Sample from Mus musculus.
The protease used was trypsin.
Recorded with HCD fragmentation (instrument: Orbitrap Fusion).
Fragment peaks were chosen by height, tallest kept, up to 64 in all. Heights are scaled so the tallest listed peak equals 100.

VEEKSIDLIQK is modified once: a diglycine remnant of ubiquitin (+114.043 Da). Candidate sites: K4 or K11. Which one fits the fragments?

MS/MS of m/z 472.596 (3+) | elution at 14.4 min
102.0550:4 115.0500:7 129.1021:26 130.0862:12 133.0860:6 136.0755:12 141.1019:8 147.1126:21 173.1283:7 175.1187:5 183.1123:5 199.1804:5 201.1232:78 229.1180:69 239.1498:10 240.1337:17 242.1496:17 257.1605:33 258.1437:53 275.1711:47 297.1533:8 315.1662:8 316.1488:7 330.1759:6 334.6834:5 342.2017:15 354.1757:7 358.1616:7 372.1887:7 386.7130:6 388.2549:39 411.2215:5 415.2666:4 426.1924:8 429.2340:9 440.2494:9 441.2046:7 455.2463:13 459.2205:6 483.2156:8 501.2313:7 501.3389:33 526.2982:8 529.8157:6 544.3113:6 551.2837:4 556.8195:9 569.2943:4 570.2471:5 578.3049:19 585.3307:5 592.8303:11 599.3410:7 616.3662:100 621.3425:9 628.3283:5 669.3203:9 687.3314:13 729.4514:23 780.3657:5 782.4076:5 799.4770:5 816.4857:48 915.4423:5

Answer: K4 (VEEK(gg)SIDLIQK). y2 at 275.1711, y5 at 616.3662 and y7 at 816.4857: consistent with K4, not with K11.

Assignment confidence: firm, 99%
Ion assignments: 102.0550 = immonium E, 129.1021 = y1-H2O, 130.0862 = y1-NH3, 147.1126 = y1, 201.1232 = a2, 229.1180 = b2, 242.1496 = int. IQ, 257.1605 = y2-H2O, 258.1437 = y2-NH3, 275.1711 = y2, 316.1488 = int. SID, 330.1759 = int. K(gg)S, 342.2017 = int. IDL, 354.1757 = int. EK(gg)-H2O, 358.1616 = b3, 372.1887 = int. EK(gg), 388.2549 = y3, 429.2340 = int. SIDL, 459.2205 = int. EK(gg)S, 501.2313 = int. EEK(gg), 501.3389 = y4, 529.8157 = y8++, 585.3307 = y9-H2O++, 599.3410 = y5-NH3, 616.3662 = y5, 669.3203 = b5-H2O, 687.3314 = b5, 729.4514 = y6, 782.4076 = b6-H2O, 816.4857 = y7, 915.4423 = b7